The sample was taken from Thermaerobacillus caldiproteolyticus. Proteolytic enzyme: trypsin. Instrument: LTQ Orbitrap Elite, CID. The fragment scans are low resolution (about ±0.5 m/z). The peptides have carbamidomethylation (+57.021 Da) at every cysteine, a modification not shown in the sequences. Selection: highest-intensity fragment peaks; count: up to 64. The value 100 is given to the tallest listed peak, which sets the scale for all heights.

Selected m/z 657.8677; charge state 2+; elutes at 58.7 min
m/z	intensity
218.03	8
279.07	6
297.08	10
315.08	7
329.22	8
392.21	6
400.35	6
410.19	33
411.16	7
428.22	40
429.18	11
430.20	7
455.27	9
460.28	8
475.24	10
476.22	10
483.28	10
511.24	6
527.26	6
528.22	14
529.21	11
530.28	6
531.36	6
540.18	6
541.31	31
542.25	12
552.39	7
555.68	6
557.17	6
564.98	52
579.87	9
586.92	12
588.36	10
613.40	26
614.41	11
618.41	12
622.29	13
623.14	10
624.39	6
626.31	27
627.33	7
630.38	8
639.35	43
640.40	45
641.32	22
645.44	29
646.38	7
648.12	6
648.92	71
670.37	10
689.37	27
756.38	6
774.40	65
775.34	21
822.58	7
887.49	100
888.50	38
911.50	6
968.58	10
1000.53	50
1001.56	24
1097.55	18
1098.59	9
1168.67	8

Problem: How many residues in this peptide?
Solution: It has 12 residues.

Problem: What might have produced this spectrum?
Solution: ADKLIENALEAK, near certain, 99%

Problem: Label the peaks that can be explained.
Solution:
218.03: y2
460.28: y4
645.44: y6
774.40: y7
887.49: y8
1000.53: y9
564.98: y10++
622.29: y11++
315.08: b3
428.22: b4
541.31: b5
670.37: b6
968.58: b9
1097.55: b10
1168.67: b11
329.22: y3-H2O
613.40: y11-H2O++
297.08: b3-H2O
410.19: b4-H2O
400.35: a4
648.92: precursor-H2O++
429.18: b4 13C
542.25: b5 13C
646.38: y6 13C
775.34: y7 13C
888.50: y8 13C
1001.56: y9 13C
1098.59: b10 13C

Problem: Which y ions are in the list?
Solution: y2, y4, y6, y7, y8, y9, y10 and y11.

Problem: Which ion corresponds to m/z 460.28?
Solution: At m/z 460.28 the ion is y4, which denotes the last 4 residues (LEAK), charge 1+.